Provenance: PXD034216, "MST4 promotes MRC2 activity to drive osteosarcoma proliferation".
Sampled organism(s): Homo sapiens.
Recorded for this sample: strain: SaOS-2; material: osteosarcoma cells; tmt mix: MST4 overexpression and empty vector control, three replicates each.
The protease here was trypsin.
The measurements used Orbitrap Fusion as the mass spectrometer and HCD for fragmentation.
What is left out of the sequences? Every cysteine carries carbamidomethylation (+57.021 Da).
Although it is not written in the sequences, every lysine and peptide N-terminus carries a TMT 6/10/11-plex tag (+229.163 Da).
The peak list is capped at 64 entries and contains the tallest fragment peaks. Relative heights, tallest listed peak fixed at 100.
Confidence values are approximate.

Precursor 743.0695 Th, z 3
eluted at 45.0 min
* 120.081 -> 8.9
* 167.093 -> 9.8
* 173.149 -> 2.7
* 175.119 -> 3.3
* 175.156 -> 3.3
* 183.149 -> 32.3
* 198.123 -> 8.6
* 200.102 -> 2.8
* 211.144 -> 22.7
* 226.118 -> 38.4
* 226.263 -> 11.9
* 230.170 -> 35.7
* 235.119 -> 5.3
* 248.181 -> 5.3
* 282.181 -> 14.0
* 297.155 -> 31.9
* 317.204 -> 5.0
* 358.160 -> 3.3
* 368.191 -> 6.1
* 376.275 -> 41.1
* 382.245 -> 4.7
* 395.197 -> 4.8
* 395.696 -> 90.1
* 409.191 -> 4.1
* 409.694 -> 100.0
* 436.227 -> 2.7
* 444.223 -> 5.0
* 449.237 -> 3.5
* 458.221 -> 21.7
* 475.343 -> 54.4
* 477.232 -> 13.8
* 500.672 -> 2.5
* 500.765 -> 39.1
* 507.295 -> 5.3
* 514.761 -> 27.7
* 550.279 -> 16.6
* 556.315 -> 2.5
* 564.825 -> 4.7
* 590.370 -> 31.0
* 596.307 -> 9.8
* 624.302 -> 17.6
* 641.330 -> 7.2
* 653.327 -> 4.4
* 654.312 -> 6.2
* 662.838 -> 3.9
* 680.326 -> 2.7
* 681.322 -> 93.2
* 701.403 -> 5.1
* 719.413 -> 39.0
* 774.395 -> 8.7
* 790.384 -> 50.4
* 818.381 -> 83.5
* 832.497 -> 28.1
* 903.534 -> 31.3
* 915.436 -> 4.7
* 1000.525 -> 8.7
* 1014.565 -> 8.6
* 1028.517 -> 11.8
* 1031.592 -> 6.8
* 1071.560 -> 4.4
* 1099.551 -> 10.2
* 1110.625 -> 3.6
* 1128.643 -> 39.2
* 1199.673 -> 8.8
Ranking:
  SCFGHPLAPQALEDVK | high, 99%
Modified residues: only the fixed ones | Calculated monoisotopic mass: 2226.1873 Da | Error: -0.3 ppm | Share of listed intensity explained: 83% | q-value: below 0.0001 | Source protein: Mitochondrial Rho GTPase 2 (RHOT2, Q8IXI1) | Location: 215-230 | Organism: Homo sapiens | Measured neutral mass: 2226.187 Da | Order not shown by the fragments: none
Peak annotations:
mz,ion
409.694,b5++
681.322,b4
818.381,b5
475.343,y2
790.384,a5
376.275,y1
1128.643,y8
719.413,y4
226.118,int. PQ
230.170,cleaved tag
183.149,int. PL-CO
297.155,int. APQ
903.534,y6
590.370,y3
832.497,y5
514.761,b7++
211.144,int. PL
458.221,b6++
624.302,b3
550.279,b8++
282.181,int. PLA
477.232,b2
1028.517,b7
1099.551,b8
596.307,a3
120.081,immonium F
1199.673,y9
1000.525,a7
198.123,int. PQ-CO
1014.565,y7-NH3
1031.592,y7
654.312,int. PQALED
368.191,int. APQA
235.119,int. HP
507.295,y7-H2O++
701.403,y4-H2O
317.204,b1
915.436,b6
564.825,y8++
653.327,a4
1071.560,a8
662.838,b10++
1110.625,y8-H2O
449.237,a2
358.160,int. LED
200.102,int. QA
556.315,y8-NH3++